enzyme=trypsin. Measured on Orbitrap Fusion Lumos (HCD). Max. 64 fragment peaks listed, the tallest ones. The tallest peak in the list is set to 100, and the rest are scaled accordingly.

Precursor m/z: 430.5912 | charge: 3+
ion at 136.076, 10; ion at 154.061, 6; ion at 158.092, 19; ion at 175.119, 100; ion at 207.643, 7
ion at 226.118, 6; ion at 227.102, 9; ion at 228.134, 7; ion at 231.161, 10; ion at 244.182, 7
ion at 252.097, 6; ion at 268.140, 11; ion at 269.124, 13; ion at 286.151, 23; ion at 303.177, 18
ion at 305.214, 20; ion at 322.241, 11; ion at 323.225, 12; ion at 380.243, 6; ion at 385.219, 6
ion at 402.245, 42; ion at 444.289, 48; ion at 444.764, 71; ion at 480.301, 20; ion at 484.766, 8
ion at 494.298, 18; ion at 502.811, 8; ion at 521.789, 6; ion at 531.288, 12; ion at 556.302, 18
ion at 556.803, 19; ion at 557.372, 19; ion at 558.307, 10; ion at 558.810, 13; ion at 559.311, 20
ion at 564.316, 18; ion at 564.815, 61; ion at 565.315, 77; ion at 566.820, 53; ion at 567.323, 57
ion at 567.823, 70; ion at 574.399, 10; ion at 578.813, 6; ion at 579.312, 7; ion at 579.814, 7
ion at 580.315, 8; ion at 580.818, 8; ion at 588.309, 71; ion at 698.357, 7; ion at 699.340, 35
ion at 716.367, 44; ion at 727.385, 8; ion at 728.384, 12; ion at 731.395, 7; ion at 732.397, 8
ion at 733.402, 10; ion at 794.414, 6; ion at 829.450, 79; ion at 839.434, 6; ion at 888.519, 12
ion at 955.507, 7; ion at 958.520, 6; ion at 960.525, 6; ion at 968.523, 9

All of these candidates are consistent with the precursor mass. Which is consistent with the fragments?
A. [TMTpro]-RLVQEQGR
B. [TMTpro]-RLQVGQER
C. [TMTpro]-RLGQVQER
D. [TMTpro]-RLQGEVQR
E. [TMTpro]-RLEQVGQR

Choice D, [TMTpro]-RLQGEVQR. b and y ion matches: 5 for A, 6 for B, 7 for C, 13 for D and 7 for E.

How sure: almost certain
Peak annotations:
175.119,y(1)
829.450,y(7)
444.764,b(5)²⁺
588.309,y(5)
716.367,y(6)
402.245,y(3)
699.340,y(6)-NH3
286.151,y(2)-NH3
305.214,cleaved tag
557.372,b(2)-NH3
158.092,y(1)-NH3
494.298,b(6)²⁺
303.177,y(2)
531.288,y(4)
888.519,b(5)
574.399,b(2)
231.161,b(1)²⁺
228.134,int(VQ)
698.357,y(6)-H2O
380.243,b(4)²⁺
385.219,y(3)-NH3